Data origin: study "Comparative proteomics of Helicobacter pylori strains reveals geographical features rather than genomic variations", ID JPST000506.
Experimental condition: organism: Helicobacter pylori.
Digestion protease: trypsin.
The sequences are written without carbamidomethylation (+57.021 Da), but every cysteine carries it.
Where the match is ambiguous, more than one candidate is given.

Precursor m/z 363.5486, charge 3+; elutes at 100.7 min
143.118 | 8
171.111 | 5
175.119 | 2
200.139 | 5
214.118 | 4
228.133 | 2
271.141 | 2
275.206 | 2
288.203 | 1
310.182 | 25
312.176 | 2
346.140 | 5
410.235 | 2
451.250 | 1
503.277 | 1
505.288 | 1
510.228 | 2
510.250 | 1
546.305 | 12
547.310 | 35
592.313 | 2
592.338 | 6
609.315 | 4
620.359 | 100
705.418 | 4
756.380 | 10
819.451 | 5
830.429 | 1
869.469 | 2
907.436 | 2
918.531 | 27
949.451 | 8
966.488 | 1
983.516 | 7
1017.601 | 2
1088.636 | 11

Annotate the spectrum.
{"y2": 275.21, "y4": 505.29, "y5": 592.34, "y6": 705.42, "y7": 819.45, "y7^2+": 410.24, "y8": 918.53, "y9": 1017.60, "b2": 171.11, "y8-NH3^2+": 451.25, "a2": 143.12, "p": 1088.64}

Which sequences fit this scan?
1. AVVNISTEKK (confidence 0.99)

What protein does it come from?
HtrA (htrA, A0A5P6A7K8, Helicobacter pylori), residues 55 to 64; the same sequence is also encoded elsewhere (other genes: 27).